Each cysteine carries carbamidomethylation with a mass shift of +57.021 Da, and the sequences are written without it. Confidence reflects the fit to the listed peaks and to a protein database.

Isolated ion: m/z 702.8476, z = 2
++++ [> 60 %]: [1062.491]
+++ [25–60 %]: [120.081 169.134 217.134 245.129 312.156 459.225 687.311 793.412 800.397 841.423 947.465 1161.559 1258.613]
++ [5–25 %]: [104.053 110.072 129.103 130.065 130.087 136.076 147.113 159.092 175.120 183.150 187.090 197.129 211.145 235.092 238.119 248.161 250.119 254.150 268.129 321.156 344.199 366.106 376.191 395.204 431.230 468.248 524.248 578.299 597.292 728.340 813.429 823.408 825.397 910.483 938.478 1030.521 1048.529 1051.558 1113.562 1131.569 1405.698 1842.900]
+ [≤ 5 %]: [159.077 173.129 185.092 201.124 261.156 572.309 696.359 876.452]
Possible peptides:
1. APSTPGTPVESSFK | 0.85
Modifications: none; Theoretical neutral mass: 1403.6933 Da; Precursor mass error: -9.0 ppm; Matched intensity: 19%; Backbone bonds with an ion: 6 of 13; Protein's organism: Sordaria macrospora; Termini: one end was not made by the enzyme
Explained peaks:
| m/z | ion |
|---|---|
| 120.081 | Imm-F |
| 129.103 | y1-18 |
| 130.087 | y1-17 |
| 147.113 | y1 |
| 238.119 | b3-18 |
| 468.248 | y4 |
| 597.292 | y5 |
| 696.359 | y6 |
| 793.412 | y7 |
| 876.452 | y8-18 |
| 1030.521 | y10-18 |
| 1048.529 | y10 |
| 1131.569 | y11-18 |
| 1258.613 | b13 |

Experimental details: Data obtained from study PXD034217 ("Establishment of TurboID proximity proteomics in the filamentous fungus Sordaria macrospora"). Species of origin: Sordaria macrospora. The study establishes TurboID-based proximity labeling (BioID) in the filamentous fungus Sordaria macrospora, using the STRIPAK complex interactor SCI1 as bait. Four biological replicates of a deletion strain complemented with SCI1-TurboID and four of a control strain expressing free TurboID were biotin-boosted, and biotinylated proteins were affinity-enriched and quantified label-free. Sample details: material: mycelium; medium: Sordaria Westergaard's medium with 50 nM biotin and 40 mg/L arginine; time: 4 days growth; treatment: biotin boost 10 µM, 30 min; extract: biotin affinity purification (Strep-Tactin). Cleaved with trypsin. Acquired on Q Exactive HF. Where isotope peaks gave a fragment's charge, it was converted to its singly charged m/z.